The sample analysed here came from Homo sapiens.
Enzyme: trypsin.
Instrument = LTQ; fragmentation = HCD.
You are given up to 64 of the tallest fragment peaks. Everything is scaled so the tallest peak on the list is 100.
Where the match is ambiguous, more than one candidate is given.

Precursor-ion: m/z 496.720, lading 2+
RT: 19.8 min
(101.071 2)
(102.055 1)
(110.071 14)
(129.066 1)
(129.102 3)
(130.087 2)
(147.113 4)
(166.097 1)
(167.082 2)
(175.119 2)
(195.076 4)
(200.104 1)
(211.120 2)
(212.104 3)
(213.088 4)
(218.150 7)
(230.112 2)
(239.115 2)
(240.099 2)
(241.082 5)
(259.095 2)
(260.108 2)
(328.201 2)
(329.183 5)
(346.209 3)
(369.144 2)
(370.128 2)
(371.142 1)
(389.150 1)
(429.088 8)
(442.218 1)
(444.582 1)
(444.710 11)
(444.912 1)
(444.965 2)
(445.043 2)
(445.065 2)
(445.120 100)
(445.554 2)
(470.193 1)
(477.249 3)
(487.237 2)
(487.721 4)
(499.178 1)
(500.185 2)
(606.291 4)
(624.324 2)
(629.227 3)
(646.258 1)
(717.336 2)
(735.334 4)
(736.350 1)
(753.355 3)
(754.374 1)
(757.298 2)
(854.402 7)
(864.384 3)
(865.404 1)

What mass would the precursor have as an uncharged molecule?
The neutral mass is 991.425 Da, from (m/z − 1.00728) × 2.

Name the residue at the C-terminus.
Lysine (K).

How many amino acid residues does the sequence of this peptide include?
8 residues in total.

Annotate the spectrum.
147.113: y1, 218.150: y2, 346.209: y3, 477.249: y4, 606.291: y5, 735.334: y6, 864.384: y7, 129.102: y1-H2O, 130.087: y1-NH3, 328.201: y3-H2O, 329.183: y3-NH3, 240.099: b2-H2O, 241.082: b2-NH3, 369.144: b3-H2O, 370.128: b3-NH3, 629.227: b5-H2O, 101.071: a1, 230.112: a2, 487.721: precursor-H2O²⁺, 389.150: int(EMQ), 102.055: imm. E

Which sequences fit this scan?
QEEEMQAK
How sure: very high, 99%

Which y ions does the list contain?
y1, y2, y3, y4, y5, y6 and y7.

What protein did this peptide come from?
Myosin-11 (MYH11, P35749), residues 850 to 857.

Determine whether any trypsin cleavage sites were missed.
It has none.